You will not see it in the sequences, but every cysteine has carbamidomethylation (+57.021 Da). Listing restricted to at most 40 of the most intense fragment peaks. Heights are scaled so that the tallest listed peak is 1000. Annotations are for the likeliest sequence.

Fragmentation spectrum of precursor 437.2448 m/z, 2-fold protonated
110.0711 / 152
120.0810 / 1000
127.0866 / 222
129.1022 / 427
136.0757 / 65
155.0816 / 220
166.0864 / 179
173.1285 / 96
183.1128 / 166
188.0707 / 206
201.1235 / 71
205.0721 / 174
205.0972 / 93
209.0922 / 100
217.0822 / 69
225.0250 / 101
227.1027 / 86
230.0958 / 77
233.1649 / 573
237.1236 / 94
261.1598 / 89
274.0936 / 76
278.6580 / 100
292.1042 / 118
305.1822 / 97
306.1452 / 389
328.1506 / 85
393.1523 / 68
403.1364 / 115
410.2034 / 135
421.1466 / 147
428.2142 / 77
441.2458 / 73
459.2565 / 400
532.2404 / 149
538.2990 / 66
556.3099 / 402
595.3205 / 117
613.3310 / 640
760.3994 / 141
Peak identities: imm. F at 120.08; y7+ at 613.33; a2+ at 233.16; y1-H2O+ at 129.10; y6+ at 556.31; y5+ at 459.26; internal-GP-CO at 127.09; internal-GP at 155.08; y8+ at 760.40; internal-PPGTG at 410.20; y7-H2O+ at 595.32; y6++ at 278.66; y3+ at 305.18; internal-FG at 205.10; b2+ at 261.16; y5-H2O+ at 441.25; y6-H2O+ at 538.30
Candidates, best first:
1. LFGPPGTGK | confident, 99%
Chemical formula: C41H64N10O11 | Precursor error: -0.6 ppm | Intensity explained: 63% | Bonds covered: 5 of 8 | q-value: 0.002 | Neutral mass: 872.475 Da | Termini: one end was not made by the enzyme

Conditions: Sample: Caenorhabditis elegans. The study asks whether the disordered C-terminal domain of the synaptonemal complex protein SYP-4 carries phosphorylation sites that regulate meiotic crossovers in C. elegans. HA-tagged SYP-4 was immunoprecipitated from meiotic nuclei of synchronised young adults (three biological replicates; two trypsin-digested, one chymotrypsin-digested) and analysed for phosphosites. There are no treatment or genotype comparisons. Sample details: strain: syp-4::ha(ie29); gfp::cosa-1(meIs8); genotype: HA-tagged SYP-4, GFP-tagged COSA-1; material: meiotic nuclei from germline; time: young adult (48 hours after L1); medium: peptone-enriched nematode growth medium with E. coli OP50; treatment: bait: anti-HA antibody (SYP-4::HA); extract: anti-HA immunoprecipitation, in-gel digestion. Proteolytic enzyme: chymotrypsin.